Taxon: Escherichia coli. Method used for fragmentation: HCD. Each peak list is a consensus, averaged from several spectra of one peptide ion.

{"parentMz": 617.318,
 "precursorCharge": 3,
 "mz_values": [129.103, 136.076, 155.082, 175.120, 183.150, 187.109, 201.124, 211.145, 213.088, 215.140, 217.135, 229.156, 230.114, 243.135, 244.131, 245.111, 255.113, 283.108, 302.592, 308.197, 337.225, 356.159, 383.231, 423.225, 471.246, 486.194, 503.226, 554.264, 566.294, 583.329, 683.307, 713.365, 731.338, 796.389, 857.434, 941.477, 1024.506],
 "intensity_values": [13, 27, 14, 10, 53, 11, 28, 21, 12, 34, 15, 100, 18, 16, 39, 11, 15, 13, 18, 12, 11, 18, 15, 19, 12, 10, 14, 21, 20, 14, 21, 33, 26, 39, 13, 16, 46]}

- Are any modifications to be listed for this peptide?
  The answer is no.

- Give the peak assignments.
  423.225 = y3, 554.264 = y4, 683.307 = y5, 796.389 = y6, 1024.506 = y8, 211.145 = b2, 308.197 = b3, 566.294 = b6, 713.365 = b7, 941.477 = b9, 129.103 = y1-H2O, 183.150 = a2, 356.159 = internal PGSN, 471.246 = internal DILE, 503.226 = internal PGSNF

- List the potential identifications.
  PIPGSNFIDILEMFEK [99%]

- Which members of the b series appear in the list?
  b2, b3, b6, b7 and b9.

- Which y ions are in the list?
  y3, y4, y5, y6 and y8.

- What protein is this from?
  Succinate--CoA ligase [ADP-forming] subunit alpha (sucD, P0AGE9), residues 182 to 197.